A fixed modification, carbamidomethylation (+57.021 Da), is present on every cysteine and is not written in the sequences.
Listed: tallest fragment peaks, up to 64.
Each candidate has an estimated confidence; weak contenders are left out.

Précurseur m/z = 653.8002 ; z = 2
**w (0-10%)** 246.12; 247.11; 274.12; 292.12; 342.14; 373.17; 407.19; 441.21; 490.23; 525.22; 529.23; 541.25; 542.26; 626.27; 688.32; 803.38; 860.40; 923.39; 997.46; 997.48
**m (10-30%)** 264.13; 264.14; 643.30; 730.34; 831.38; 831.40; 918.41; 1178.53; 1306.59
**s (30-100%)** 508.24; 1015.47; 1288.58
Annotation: y_3 +EGH = 342.14, y_4 +V = 441.21, y_5 +T = 542.26, y_6 +T = 643.30, y_7 +S = 730.34, y_8 +T = 831.38, y_9 +S = 918.41, y_10 +P = 1015.47, y_10(2+) = 508.24, y_11 +Y = 1178.53, b_2 +QY = 292.12, y_8-18(2+) = 407.19, y_10-18 = 997.46, b_2-18 = 274.12, a_2 = 264.13, parent = 1306.59, int. PSTS = 373.17
Potential peptides:
- QYPSTSTTVEGH (firm, 99%)
Mods: none
Formula: C55H83N15O22
Monoisotopic mass: 1305.5837 Da
Error: +1.6 ppm
Share of listed intensity explained: 64%
Bond coverage: 9 of 11
Neutral mass: 1305.586 Da
Order not shown by the fragments: E10-H12

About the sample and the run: The peptides come from proteins digested with trypsin. Run on timsTOF HT.